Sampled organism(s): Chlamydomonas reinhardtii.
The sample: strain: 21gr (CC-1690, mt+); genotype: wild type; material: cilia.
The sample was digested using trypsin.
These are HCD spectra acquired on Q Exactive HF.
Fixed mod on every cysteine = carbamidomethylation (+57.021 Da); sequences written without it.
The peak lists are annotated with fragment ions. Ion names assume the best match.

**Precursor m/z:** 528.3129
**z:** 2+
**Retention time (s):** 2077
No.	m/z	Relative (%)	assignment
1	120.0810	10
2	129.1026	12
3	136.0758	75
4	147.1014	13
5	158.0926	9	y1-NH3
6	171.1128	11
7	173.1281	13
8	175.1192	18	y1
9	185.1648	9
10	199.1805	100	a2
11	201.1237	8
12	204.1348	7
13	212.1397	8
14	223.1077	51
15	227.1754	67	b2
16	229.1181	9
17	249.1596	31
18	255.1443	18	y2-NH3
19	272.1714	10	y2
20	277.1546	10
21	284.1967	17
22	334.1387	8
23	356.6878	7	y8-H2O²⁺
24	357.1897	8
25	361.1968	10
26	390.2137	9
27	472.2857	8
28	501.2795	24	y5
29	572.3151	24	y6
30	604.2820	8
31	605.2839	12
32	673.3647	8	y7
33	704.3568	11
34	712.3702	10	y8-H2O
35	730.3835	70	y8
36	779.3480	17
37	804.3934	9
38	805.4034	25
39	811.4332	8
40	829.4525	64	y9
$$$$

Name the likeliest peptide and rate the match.
LLVGTAGTAPR - high